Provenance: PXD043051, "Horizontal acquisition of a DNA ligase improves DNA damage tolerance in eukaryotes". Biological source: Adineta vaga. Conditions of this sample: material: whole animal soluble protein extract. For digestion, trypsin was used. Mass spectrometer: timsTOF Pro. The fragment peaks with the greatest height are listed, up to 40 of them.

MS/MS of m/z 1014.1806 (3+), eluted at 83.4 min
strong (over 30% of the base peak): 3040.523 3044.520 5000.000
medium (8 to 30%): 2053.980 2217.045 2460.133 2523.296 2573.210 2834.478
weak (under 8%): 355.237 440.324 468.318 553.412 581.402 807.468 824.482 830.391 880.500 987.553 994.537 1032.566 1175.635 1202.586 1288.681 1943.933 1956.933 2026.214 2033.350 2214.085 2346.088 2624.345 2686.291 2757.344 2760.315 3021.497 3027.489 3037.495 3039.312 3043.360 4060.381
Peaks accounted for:
355.237 b4
440.324 a5
468.318 b5
553.412 a6
581.402 b6
807.468 b8-NH3
824.482 b8
880.500 y8
987.553 b9
994.537 y9
1956.933 y17
2053.980 y18
2217.045 y19
2346.088 y20
2460.133 y21
2573.210 y22
2686.291 y23
2757.344 y24
3040.523 precursor
Best hit: IGIALINEYPC[Carbamidomethyl]LAC[Carbamidomethyl]EDTINPHGLITSR
Probability: 90%
Also possible: n/a
Mods: carbamidomethylation on C11 and carbamidomethylation on C14
Molecular formula: C132H214N36O42S2
Calculated monoisotopic mass: 3039.5158 Da
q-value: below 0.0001